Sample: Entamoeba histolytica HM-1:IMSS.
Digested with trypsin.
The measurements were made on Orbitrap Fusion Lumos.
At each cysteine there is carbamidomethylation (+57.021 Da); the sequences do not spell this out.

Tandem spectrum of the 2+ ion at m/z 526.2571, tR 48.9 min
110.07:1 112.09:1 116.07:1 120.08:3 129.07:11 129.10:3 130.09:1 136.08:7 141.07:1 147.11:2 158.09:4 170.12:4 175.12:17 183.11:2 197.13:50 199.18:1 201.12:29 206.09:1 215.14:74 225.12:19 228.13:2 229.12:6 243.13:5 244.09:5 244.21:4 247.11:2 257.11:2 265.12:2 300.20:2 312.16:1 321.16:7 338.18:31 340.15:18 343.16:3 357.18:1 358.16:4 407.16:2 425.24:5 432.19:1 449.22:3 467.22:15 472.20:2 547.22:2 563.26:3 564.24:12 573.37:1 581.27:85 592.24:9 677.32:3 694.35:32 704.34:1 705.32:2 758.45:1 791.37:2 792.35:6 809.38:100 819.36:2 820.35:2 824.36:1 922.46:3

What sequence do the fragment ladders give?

The precursor has m/z 526.2571 and charge 2+, which gives a neutral mass of 1050.500 Da.

y series, C-terminal residue first, counted from water plus a proton (19.018):
y1 175.12: +156.10 = R
y2 338.18: +163.06 = Y
y3 467.22: +129.04 = E
y4 581.27: +114.05 = N
y5 694.35: +113.08 = L/I
y6 809.38: +115.03 = D
y7 922.46: +113.08 = L/I
Gap between the last y ion and the whole peptide (MH+): 129.05 = E

The b-ion series, read from the N-terminus, with a start of 1.007 (one proton):
b2 243.13: +242.12 = a gap consistent with E + L/I, or K + N
b3 358.16: +115.03 = D

Result: EIDINEYR, 1050.498 Da (calculated). The masses do not tell L from I, so that choice is not read from the ladders.

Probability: 0.99
Fragment assignments: 809.38 y6; 581.27 y4; 215.14 a2; 694.35 y5; 338.18 y2; 201.12 int(ID-28); 225.12 b2-18; 340.15 b3-18; 175.12 y1; 467.22 y3; 564.24 y4-17; 321.16 y2-17; 136.08 immonium Y; 229.12 int(ID); 792.35 y6-17; 244.09 int(NE); 243.13 b2; 358.16 b3; 158.09 y1-17; 922.46 y7; 563.26 y4-18; 449.22 y3-18; 677.32 y5-17; 343.16 int(DIN); 791.37 y6-18; 228.13 int(IN); 407.16 int(NEY); 472.20 int(DINE); 357.18 int(INE); 112.09 immonium R-17